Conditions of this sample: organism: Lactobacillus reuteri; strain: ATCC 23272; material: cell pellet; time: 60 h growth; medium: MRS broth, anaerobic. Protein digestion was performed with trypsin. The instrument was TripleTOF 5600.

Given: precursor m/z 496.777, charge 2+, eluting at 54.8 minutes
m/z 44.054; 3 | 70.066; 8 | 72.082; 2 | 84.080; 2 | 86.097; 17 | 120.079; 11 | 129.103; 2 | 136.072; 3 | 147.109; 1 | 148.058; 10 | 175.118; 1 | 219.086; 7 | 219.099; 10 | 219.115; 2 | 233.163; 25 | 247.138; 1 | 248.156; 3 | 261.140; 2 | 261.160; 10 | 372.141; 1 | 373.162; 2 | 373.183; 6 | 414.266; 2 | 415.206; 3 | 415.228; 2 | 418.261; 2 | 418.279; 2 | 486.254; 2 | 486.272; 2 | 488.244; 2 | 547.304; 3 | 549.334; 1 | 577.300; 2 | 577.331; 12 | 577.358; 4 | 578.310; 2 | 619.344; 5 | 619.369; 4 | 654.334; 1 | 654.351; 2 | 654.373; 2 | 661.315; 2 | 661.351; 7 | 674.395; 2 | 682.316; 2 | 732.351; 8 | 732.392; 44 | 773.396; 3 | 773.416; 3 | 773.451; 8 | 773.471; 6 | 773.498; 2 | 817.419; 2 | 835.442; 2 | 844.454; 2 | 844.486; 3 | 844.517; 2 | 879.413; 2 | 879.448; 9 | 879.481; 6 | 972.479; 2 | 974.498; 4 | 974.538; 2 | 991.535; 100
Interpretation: LFANEGITK (confidence 0.99)
PTMs: none | Formula: C45H73N11O14 | Theoretical neutral mass: 991.5338 Da | Backbone bonds with an ion: 7 of 8 | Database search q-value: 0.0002 | Protein: Xanthine phosphoribosyltransferase (xpt, A5VLG9) | Species: Limosilactobacillus reuteri | Measured neutral mass: 991.539 Da
Peak assignments:
m/z 44.054; 3 = none | 70.066; 8 = none | 72.082; 2 = none | 84.080; 2 = imm K-NH3 | 86.097; 17 = imm L/I | 120.079; 11 = imm F | 129.103; 2 = y1-H2O | 136.072; 3 = none | 147.109; 1 = y1 | 148.058; 10 = none | 175.118; 1 = none | 219.086; 7 = none | 219.099; 10 = none | 219.115; 2 = none | 233.163; 25 = a2 | 247.138; 1 = none | 248.156; 3 = y2 | 261.140; 2 = none | 261.160; 10 = b2 | 372.141; 1 = none | 373.162; 2 = none | 373.183; 6 = none | 414.266; 2 = none | 415.206; 3 = none | 415.228; 2 = none | 418.261; 2 = y4 | 418.279; 2 = none | 486.254; 2 = none | 486.272; 2 = none | 488.244; 2 = p-NH3++ | 547.304; 3 = y5 | 549.334; 1 = none | 577.300; 2 = none | 577.331; 12 = none | 577.358; 4 = none | 578.310; 2 = none | 619.344; 5 = none | 619.369; 4 = none | 654.334; 1 = none | 654.351; 2 = none | 654.373; 2 = none | 661.315; 2 = none | 661.351; 7 = y6 | 674.395; 2 = none | 682.316; 2 = none | 732.351; 8 = none | 732.392; 44 = y7 | 773.396; 3 = none | 773.416; 3 = none | 773.451; 8 = none | 773.471; 6 = none | 773.498; 2 = none | 817.419; 2 = none | 835.442; 2 = none | 844.454; 2 = none | 844.486; 3 = none | 844.517; 2 = none | 879.413; 2 = none | 879.448; 9 = y8 | 879.481; 6 = none | 972.479; 2 = none | 974.498; 4 = none | 974.538; 2 = none | 991.535; 100 = none
Apparently also in the isolation window: KVSVYPVAE [z=2] - y1 148.058, y2 219.099, b4 414.266, b5 577.331, b7 773.451, b8 844.486